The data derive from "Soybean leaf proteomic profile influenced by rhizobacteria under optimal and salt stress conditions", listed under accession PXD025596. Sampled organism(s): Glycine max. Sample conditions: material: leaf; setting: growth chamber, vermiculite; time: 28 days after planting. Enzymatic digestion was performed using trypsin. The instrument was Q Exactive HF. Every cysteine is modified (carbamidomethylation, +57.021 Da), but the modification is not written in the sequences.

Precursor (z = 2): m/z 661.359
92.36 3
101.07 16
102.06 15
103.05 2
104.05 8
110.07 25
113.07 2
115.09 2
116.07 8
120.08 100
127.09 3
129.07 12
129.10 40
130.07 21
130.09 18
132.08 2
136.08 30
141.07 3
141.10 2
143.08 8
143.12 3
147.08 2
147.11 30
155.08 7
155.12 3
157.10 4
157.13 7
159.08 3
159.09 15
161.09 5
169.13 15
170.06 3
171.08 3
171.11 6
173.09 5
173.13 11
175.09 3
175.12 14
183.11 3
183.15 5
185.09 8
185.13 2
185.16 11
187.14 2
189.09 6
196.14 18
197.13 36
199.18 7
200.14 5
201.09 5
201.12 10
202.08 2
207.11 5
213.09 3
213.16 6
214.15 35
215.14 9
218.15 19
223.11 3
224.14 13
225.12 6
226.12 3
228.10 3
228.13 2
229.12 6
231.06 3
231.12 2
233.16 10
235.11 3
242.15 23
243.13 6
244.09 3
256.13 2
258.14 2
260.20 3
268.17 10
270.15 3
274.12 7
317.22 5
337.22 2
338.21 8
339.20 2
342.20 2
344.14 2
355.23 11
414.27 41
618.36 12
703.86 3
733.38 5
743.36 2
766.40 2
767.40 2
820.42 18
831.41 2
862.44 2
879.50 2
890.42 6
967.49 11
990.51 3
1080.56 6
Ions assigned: 147.11 (y1 +K), 218.15 (y2 +A), 317.22 (y3 +V), 414.27 (y4 +P), 618.36 (y6 +GF), 733.38 (y7 +D), 820.42 (y8 +S), 967.49 (y9 +F), 242.15 (b2 +QL), 355.23 (b3 +L), 129.10 (y1-H2O), 130.09 (y1-NH3), 200.14 (y2-H2O), 201.12 (y2-NH3), 224.14 (b2-H2O), 225.12 (b2-NH3), 337.22 (b3-H2O), 338.21 (b3-NH3), 101.07 (a1), 214.15 (a2), 143.12 (internal-VA-CO), 169.13 (internal-PV-CO), 171.11 (internal-VA), 197.13 (internal-PV), 207.11 (internal-FS-CO), 235.11 (internal-FS), 268.17 (internal-PVA), 120.08 (immonium F)
Suggested sequence: QLLFSDGFPVAK
Confidence: confident
Monoisotopic mass: 1320.7078 Da
Backbone bonds with an ion: 9 of 11
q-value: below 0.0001
Measured neutral mass: 1320.703 Da
Order not shown by the fragments: Q1-L2, G7-F8